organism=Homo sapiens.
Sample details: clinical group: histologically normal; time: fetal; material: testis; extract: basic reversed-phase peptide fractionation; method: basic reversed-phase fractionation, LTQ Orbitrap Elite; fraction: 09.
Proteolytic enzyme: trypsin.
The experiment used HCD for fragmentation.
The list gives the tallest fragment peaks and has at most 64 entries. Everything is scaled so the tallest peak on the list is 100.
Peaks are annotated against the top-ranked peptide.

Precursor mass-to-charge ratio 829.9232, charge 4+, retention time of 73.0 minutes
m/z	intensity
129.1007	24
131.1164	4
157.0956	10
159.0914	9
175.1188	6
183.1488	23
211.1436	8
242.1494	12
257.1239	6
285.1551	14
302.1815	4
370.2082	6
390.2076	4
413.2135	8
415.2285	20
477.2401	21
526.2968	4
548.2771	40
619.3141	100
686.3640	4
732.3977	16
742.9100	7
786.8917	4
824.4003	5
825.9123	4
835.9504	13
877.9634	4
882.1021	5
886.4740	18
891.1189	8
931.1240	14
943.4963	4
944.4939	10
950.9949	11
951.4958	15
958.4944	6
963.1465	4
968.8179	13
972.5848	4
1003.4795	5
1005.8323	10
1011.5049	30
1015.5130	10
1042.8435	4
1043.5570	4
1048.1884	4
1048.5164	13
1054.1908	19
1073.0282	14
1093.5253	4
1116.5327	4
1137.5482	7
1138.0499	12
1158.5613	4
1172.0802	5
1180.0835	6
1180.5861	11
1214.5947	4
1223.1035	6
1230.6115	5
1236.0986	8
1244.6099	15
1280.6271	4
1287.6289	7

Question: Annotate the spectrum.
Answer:
| m/z | ion |
|---|---|
| 175.1188 | y1 |
| 390.2076 | y3 |
| 477.2401 | y4 |
| 548.2771 | y5 |
| 619.3141 | y6 |
| 732.3977 | y7 |
| 415.2285 | y8 2+ |
| 958.4944 | y9 |
| 686.3640 | y12 2+ |
| 742.9100 | y13 2+ |
| 835.9504 | y14 2+ |
| 886.4740 | y15 2+ |
| 950.9949 | y16 2+ |
| 1015.5130 | y17 2+ |
| 1073.0282 | y18 2+ |
| 1137.5482 | y19 2+ |
| 882.1021 | y22 3+ |
| 931.1240 | y23 3+ |
| 968.8179 | y24 3+ |
| 1011.5049 | y25 3+ |
| 1054.1908 | y26 3+ |
| 157.0956 | b1 |
| 285.1551 | b2 |
| 413.2135 | b3 |
| 526.2968 | b4 |
| 944.4939 | b7 |
| 1043.5570 | b8 |
| 1287.6289 | b10 |
| 1180.0835 | b18 2+ |
| 1244.6099 | b19 2+ |
| 1048.1884 | b26 3+ |
| 877.9634 | y15-NH3 2+ |
| 1236.0986 | b19-NH3 2+ |
| 129.1007 | a1 |
| 183.1488 | internal PI-CO |
| 211.1436 | internal PI |
| 242.1494 | internal QL |
| 257.1239 | internal QQ |
| 370.2082 | internal QQL |
| 159.0914 | imm W |
| 951.4958 | y16 2+ isotope |
| 1048.5164 | b26 3+ isotope |
| 1138.0499 | y19 2+ isotope |
| 1180.5861 | b18 2+ isotope |

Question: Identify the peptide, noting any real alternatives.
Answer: (carb)-LQQLFRDVEDEETWIREKEPIAASTNR 99%

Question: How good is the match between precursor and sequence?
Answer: theoretical_mz=829.9194; error=+4.6 ppm.

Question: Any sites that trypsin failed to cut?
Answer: Yes; the enzyme missed 3, after R6, R16 and K18.